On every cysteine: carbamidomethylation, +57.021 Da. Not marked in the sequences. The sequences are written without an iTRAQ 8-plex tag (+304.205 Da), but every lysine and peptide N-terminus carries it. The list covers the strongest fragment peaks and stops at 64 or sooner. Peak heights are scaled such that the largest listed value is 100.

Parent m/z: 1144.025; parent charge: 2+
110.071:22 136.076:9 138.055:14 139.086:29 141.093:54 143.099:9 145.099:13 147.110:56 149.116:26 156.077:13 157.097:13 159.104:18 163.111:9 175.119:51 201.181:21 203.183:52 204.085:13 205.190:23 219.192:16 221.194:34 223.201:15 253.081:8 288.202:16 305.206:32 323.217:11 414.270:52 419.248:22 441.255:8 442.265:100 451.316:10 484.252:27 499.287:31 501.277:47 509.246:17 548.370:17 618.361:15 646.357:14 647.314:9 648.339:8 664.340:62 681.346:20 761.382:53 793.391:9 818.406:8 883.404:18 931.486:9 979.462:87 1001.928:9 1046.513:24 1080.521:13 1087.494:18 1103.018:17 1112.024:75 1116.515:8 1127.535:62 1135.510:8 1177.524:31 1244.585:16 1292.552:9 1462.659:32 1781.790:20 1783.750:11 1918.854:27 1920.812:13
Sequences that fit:
1) HGFDGLDM[Oxidation]DWEYPTQR (confidence 0.99)
PTMs: oxidation on M8
Chemical formula: C94[13C]7H143N26[15N]O32S
Backbone bonds with an ion: 12 of 15
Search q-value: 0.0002
Order taken from the database: M8-D9, P13-Q15
Labelled peaks:
110.071 22 imm. H
136.076 9 imm. Y
138.055 14 unknown
139.086 29 unknown
141.093 54 unknown
143.099 9 unknown
145.099 13 unknown
147.110 56 unknown
149.116 26 unknown
156.077 13 unknown
157.097 13 unknown
159.104 18 unknown
163.111 9 unknown
175.119 51 y1
201.181 21 unknown
203.183 52 unknown
204.085 13 unknown
205.190 23 unknown
219.192 16 unknown
221.194 34 unknown
223.201 15 unknown
253.081 8 unknown
288.202 16 unknown
305.206 32 unknown
323.217 11 unknown
414.270 52 a1
419.248 22 unknown
441.255 8 unknown
442.265 100 b1
451.316 10 unknown
484.252 27 y4-NH3
499.287 31 b2
501.277 47 y4
509.246 17 unknown
548.370 17 unknown
618.361 15 a3
646.357 14 b3
647.314 9 y5-NH3
648.339 8 unknown
664.340 62 y5
681.346 20 unknown
761.382 53 b4
793.391 9 y6
818.406 8 b5
883.404 18 unknown
931.486 9 b6
979.462 87 y7
1001.928 9 unknown
1046.513 24 b7
1080.521 13 unknown
1087.494 18 unknown
1103.018 17 unknown
1112.024 75 p-CH4SO^2+
1116.515 8 unknown
1127.535 62 unknown
1135.510 8 p-NH3^2+
1177.524 31 y9-CH4SO
1244.585 16 b9-CH4SO
1292.552 9 y10-CH4SO
1462.659 32 y12-CH4SO
1781.790 20 unknown
1783.750 11 unknown
1918.854 27 unknown
1920.812 13 unknown

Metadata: Material from Penaeus vannamei was analysed. Sample details: material: hepatopancreas; treatment: white spot syndrome virus infection; time: 12 h post infection. Proteins were proteolysed with trypsin. The instrument used was Q Exactive HF.